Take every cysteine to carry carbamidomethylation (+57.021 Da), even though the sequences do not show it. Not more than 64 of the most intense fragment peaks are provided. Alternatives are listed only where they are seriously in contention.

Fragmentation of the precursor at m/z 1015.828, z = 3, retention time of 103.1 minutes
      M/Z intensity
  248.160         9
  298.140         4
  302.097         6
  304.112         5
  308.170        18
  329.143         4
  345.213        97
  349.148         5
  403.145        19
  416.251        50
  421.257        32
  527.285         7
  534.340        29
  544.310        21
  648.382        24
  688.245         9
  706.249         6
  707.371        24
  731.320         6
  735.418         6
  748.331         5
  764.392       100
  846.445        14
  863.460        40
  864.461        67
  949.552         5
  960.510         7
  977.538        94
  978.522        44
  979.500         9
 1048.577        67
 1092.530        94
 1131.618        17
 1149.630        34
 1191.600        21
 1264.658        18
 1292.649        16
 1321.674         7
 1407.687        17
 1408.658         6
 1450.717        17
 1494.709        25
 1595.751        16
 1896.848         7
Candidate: HGIILNSEIATN[+0.9840]GETSDTVNDVGYQAPTK (0.99)
PTMs: deamidation on N12 | Chemical formula: C129H205N35O50 | Calculated monoisotopic mass: 3044.4575 Da | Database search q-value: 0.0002 | Organism: Mus musculus | Observed mass: 3044.462 Da | Residues whose order the peaks leave open: H1-I3, N20-D21, T28-K29
Fragment assignments:
248.16	y2
302.10	internal N[+0.9840]GE
304.11	internal TSD
308.17	b3
329.14	internal VND
345.21	y3
349.15	internal GYQ
403.15	internal TN[+0.9840]GE
416.25	y4
421.26	b4
527.29	y5-NH3
534.34	b5
544.31	y5
648.38	b6
707.37	y6
735.42	b7
764.39	y7
846.45	b8-H2O
863.46	y8
864.46	b8
949.55	a9
960.51	b9-NH3
977.54	b9
1048.58	b10
1092.53	y10
1131.62	b11-H2O
1149.63	b11
1191.60	y11
1264.66	b12
1292.65	y12
1321.67	b13
1407.69	y13
1450.72	b14
1494.71	y14
1595.75	y15
1896.85	y18

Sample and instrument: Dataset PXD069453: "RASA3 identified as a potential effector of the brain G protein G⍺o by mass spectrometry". The sample comes from Mus musculus. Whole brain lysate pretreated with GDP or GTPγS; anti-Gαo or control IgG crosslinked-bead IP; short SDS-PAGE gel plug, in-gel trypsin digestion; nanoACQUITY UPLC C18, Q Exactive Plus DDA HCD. Experimental condition: material: whole brain lysate immunoprecipitate; treatment: anti-Gαo IP, GTPγS; dose: 100 µM nucleotide; extract: gel plug in-gel tryptic digest. Digestion of the proteins employed trypsin. Note that the instrument was Q Exactive Plus.